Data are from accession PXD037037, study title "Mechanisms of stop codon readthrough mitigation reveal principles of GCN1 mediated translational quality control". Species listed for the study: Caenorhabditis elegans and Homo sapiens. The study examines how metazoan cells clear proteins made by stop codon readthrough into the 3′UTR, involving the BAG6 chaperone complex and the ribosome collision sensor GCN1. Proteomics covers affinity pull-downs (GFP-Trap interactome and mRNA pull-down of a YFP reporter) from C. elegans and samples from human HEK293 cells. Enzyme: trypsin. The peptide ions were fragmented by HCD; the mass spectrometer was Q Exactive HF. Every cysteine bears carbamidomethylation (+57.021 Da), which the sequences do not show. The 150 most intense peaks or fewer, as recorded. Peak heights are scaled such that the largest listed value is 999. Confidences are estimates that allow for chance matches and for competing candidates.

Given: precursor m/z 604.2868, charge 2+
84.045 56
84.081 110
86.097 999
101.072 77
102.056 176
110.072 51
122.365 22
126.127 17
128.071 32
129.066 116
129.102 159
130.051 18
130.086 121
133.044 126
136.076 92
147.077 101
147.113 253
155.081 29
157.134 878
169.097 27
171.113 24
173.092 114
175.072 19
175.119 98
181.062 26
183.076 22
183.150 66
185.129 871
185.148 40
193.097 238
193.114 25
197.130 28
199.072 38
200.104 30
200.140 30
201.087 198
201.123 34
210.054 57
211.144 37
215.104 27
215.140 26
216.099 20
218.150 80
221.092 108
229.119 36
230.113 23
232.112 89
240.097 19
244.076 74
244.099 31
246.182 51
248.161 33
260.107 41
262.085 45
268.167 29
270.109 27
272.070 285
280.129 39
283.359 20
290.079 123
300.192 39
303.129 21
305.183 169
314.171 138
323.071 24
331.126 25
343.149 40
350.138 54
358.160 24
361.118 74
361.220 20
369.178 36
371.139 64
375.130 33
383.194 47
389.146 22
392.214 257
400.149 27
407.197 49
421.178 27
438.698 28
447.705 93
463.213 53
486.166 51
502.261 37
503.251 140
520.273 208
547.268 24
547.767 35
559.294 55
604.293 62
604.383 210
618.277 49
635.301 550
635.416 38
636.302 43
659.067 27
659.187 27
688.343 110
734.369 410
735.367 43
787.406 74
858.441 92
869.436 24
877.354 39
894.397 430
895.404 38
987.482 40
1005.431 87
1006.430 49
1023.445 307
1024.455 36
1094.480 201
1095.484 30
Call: LAECVDQSSAK
Conf.: very strong, 99%
Mods: only the fixed ones
Intensity explained: 73%
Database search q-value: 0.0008
From protein: NADH dehydrogenase [ubiquinone] 1 alpha subcomplex subunit 8 (ndua-8, Q9BL03)
Position in protein: 88-98
Observed mass: 1206.559 Da
Order not fixed by the main ion series: none
Peak labels:
y(1) 147.11
y(2) 218.15
y(3) 305.18
y(4) 392.21
y(5) 520.27
y(6) 635.30
y(7) 734.37
y(8) 894.40
y(8)^2 447.71
y(9) 1023.45
y(10) 1094.48
b(2) 185.13
b(3) 314.17
y(1)-H2O 129.10
y(1)-NH3 130.09
y(2)-H2O 200.14
y(2)-NH3 201.12
y(5)-H2O 502.26
y(5)-NH3 503.25
y(6)-NH3 618.28
y(8)-H2O^2 438.70
y(9)-H2O 1005.43
a(2) 157.13
internal SS-CO 147.08
internal AE-CO 173.09
internal SS 175.07
internal AE-H2O 183.08
internal AE 201.09
internal VD 215.10
internal QS 216.10
internal CV-CO 232.11
internal CV 260.11
internal EC-CO 262.09
internal EC-H2O 272.07
internal EC 290.08
internal QSS 303.13
internal DQS 331.13
internal AEC 361.12
E-H2O immonium 84.05
K-NH3 immonium 84.08
L/I immonium 86.10
Q immonium 101.07
E immonium 102.06
C(cam) immonium 133.04
y(6) M+1 636.30
y(7) M+1 735.37
y(8) M+1 895.40
y(9)-H2O M+1 1006.43
y(9) M+1 1024.46
y(10) M+1 1095.48
Looks chimeric with: GYEAVEQQQR/2 at m/z 604.29, with y(1) 175.12, b(2) 221.09, b(3) 350.14, y(4) 559.29, y(5) 688.34, y(6) 787.41, y(7) 858.44, y(8) 987.48